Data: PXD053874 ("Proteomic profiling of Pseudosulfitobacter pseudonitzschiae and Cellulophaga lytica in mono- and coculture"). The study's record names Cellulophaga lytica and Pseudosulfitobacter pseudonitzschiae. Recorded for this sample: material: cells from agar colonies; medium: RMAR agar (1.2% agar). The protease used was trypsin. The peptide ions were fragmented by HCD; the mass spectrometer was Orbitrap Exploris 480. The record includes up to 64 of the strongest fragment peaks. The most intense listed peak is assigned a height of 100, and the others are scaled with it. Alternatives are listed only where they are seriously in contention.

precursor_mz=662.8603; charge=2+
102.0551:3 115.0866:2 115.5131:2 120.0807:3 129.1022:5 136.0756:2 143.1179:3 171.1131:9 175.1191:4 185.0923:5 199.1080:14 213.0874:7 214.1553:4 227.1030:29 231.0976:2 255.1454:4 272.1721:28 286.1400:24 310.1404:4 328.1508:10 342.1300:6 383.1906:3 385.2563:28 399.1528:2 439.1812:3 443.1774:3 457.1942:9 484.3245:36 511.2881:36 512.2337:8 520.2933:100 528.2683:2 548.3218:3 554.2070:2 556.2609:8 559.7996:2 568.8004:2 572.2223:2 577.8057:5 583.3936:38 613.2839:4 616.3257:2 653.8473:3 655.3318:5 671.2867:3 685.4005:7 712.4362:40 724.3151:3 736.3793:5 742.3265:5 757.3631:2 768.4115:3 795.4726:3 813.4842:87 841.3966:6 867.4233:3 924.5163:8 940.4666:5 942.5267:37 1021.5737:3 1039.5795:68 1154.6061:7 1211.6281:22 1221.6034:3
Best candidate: LGDPETEVVLPR (confidence 99%)
Molecular formula: C58H97N15O20
Calculated monoisotopic mass: 1323.7034 Da
Precursor mass error: +2.0 ppm
Explained intensity: 92%
Cleavages seen: 11 of 11
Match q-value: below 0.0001
Source protein: Phosphoribosylamine--glycine ligase (purD, F0RHE9)
Residues whose order the peaks leave open: none
Explained peaks: 175.1191: y1, 272.1721: y2, 385.2563: y3, 484.3245: y4, 583.3936: y5, 712.4362: y6, 813.4842: y7, 942.5267: y8, 1039.5795: y9, 520.2933: y9^2, 1154.6061: y10, 577.8057: y10^2, 1211.6281: y11, 171.1131: b2, 286.1400: b3, 383.1906: b4, 512.2337: b5, 613.2839: b6, 742.3265: b7, 841.3966: b8, 940.4666: b9, 255.1454: y2-NH3, 795.4726: y7-H2O, 924.5163: y8-H2O, 1021.5737: y9-H2O, 511.2881: y9-H2O^2, 568.8004: y10-H2O^2, 724.3151: b7-H2O, 143.1179: a2, 185.0923: internal DP-CO, 199.1080: internal PE-CO, 213.0874: internal DP, 227.1030: internal PE, 231.0976: internal ET, 310.1404: internal PET-H2O, 328.1508: internal PET, 342.1300: internal DPE, 399.1528: internal GDPE, 443.1774: internal DPET, 457.1942: internal PETE, 556.2609: internal PETEV, 655.3318: internal PETEVV, 102.0551: Imm-E